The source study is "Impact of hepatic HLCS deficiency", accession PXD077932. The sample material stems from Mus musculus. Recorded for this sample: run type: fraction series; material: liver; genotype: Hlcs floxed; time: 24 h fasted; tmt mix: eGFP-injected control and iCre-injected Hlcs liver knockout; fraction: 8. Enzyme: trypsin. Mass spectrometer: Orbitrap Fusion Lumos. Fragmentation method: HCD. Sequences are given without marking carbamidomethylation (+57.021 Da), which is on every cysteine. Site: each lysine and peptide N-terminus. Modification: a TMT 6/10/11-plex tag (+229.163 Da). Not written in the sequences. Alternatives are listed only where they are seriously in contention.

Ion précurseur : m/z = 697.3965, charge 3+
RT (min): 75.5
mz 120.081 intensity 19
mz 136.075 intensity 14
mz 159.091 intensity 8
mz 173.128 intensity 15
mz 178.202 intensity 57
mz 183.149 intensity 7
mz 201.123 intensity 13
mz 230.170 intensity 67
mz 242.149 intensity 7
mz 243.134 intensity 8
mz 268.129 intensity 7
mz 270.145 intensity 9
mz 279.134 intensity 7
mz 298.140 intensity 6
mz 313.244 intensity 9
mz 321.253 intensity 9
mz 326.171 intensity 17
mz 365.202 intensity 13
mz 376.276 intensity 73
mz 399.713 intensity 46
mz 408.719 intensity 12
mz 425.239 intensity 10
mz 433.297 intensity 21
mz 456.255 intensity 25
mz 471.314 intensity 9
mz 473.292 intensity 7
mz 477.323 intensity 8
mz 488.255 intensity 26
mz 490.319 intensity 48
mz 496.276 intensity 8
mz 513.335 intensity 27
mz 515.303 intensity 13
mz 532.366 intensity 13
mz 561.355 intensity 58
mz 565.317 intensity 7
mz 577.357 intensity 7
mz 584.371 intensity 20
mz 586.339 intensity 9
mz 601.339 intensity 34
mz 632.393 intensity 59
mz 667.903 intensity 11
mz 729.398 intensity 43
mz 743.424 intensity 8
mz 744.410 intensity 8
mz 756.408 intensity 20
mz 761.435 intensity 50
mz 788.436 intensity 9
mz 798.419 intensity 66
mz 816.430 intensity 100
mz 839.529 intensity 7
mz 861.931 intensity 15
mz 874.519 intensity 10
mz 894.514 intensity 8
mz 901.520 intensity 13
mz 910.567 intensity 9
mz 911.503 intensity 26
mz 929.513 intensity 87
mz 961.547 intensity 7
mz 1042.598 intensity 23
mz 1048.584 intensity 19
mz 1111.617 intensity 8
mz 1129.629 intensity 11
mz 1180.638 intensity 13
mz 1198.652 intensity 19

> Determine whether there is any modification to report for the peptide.
No modification to report.

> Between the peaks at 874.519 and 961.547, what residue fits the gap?
Taking the difference yields 87.028, in agreement with serine (S), residue mass 87.032.

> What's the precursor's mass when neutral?
In daltons, 2089.168, from (m/z − 1.00728) × 3.

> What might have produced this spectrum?
EELQSLISSLEAANK
Probability correct: 0.99

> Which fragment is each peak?
376.276: y(1) | 490.319: y(2) | 561.355: y(3) | 632.393: y(4) | 761.435: y(5) | 874.519: y(6) | 961.547: y(7) | 1048.584: y(8) | 488.255: b(2) | 601.339: b(3) | 729.398: b(4) | 816.430: b(5) | 929.513: b(6) | 1042.598: b(7) | 1129.629: b(8) | 473.292: y(2)-17 | 743.424: y(5)-18 | 744.410: y(5)-17 | 798.419: b(5)-18 | 911.503: b(6)-18 | 1111.617: b(8)-18 | 1198.652: b(9)-18 | 788.436: a(5) | 901.520: a(6) | 173.128: internal SL-28 | 201.123: internal SL | 242.149: internal LQ | 243.134: internal EL | 230.170: cleaved tag

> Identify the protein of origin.
COMM domain-containing protein 8 (Commd8, Q9CZG3), residues 163 to 177.

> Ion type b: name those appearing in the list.
b2, b3, b4, b5, b6, b7 and b8.

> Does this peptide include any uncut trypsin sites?
None present.